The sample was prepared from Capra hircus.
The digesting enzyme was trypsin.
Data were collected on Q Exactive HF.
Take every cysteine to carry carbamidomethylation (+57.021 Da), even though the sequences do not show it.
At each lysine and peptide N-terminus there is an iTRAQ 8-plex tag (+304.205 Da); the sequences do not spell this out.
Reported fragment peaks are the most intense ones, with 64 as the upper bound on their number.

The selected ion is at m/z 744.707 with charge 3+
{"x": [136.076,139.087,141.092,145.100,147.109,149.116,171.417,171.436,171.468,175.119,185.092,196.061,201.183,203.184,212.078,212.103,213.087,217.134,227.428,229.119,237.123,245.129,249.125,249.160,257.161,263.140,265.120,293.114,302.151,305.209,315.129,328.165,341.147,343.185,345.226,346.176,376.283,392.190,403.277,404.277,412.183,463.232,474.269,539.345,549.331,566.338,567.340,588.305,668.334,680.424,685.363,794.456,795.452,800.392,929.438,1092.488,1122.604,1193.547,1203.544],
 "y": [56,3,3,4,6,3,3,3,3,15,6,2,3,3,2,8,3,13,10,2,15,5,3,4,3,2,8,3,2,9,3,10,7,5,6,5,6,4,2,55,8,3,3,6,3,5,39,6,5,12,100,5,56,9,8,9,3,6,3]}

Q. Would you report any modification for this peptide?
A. No, none.

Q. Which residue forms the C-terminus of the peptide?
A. R, arginine.

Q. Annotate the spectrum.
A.
y1	175.119
y3	345.226
y4	474.269
y5	588.305
y6	685.363
y6²⁺	343.185
y7	800.392
y8	929.438
y9	1092.488
y10	1193.547
b1	404.277
b2	567.340
b3	680.424
b4	795.452
y2-NH3	257.161
y6-NH3	668.334
y7-NH3²⁺	392.190
b2-H2O	549.331
b7-H2O	1122.604
a1	376.283
a2	539.345
int. DP-CO	185.092
int. PN	212.103
int. DP	213.087
int. PF-CO	217.134
int. ID	229.119
int. TY-CO	237.123
int. PF	245.129
int. FT	249.125
int. TY	265.120
int. YE	293.114
int. NEA	315.129
int. PFT-H2O	328.165
int. PNE	341.147
int. PFT	346.176
int. FTY	412.183
Imm-Y	136.076

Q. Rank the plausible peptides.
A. VYIDPFTYEDPNEAVR
How sure: 99%
Also possible: none

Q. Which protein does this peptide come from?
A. Ephrin type-B receptor 4 (A0A8C2XZ88), residues 610 to 625; the same sequence is also encoded elsewhere (other genes: 5).